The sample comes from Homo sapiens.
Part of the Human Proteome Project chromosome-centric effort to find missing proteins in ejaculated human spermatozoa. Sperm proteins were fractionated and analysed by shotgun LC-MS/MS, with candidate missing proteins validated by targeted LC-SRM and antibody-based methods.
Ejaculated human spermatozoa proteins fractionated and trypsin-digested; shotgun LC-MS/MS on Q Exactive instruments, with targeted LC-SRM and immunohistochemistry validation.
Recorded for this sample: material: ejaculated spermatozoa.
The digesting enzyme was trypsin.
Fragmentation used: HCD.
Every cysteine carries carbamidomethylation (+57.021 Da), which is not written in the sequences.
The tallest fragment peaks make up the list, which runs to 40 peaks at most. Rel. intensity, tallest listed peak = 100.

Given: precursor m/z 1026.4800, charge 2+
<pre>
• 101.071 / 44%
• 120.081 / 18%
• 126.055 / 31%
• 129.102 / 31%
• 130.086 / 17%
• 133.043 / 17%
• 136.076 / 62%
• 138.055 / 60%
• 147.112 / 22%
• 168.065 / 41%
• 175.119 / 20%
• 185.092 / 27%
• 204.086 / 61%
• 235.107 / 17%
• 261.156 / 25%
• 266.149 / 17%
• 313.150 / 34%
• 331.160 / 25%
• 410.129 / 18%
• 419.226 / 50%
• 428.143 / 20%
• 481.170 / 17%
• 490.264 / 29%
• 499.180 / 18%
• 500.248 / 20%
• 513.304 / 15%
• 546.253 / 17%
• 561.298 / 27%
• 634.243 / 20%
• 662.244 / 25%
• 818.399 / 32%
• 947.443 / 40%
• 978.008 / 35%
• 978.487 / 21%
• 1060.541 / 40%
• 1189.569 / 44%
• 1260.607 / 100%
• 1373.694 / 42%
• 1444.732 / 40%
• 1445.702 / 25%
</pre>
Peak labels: 147.11 = y(1), 261.16 = y(2), 419.23 = y(4), 490.26 = y(5), 561.30 = y(6), 818.40 = y(8), 947.44 = y(9), 1060.54 = y(10), 1189.57 = y(11), 1260.61 = y(12), 1373.69 = y(13), 1444.73 = y(14), 129.10 = y(1)-18, 130.09 = y(1)-17, 662.24 = b(7)-17, 101.07 = imm Q, 136.08 = imm Y
Plausible peptides:
1. YSNDGAALAELEEQAASANK, probability 99%
Monoisotopic mass: 2050.9443 Da
Share of listed intensity explained: 53%
From protein: A-kinase anchor protein 4 (AKAP4, Q5JQC9)
Position in protein: 714-733
Species: Homo sapiens
Neutral mass: 2050.945 Da